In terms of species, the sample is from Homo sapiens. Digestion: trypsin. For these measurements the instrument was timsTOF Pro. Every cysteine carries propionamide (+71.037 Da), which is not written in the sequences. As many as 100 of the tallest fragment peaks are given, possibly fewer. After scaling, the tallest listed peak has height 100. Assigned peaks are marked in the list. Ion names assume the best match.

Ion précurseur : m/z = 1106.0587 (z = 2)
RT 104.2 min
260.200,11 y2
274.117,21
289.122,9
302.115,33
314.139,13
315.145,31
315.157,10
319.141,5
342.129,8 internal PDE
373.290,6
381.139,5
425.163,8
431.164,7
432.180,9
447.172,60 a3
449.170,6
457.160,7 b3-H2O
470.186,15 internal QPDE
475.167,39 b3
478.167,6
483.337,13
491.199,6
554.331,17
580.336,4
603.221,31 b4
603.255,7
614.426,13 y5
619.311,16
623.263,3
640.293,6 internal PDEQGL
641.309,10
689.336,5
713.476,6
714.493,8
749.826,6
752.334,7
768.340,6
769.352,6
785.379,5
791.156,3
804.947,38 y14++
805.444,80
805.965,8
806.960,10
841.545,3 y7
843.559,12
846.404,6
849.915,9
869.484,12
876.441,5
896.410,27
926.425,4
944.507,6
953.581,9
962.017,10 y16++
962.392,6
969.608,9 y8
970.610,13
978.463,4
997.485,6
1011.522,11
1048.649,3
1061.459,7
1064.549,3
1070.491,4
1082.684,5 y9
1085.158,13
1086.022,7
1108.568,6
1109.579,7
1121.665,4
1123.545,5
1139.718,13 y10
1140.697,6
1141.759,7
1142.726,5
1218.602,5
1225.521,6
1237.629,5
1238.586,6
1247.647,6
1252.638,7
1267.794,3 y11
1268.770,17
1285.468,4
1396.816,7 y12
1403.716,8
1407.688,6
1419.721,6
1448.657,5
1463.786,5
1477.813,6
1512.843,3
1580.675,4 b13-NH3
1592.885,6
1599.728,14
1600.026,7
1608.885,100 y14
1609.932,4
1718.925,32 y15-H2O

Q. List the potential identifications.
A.
1) (ac)-MDWQPDEQGLQQVLQLLK (0.99)

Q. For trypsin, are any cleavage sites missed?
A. Zero.

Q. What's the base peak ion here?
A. At m/z 1608.885: y14, corresponding to the last 14 residues (PDEQGLQQVLQLLK), charge 1+.

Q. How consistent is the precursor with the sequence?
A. The error is -0.6 ppm relative to the theoretical m/z of 1106.0594.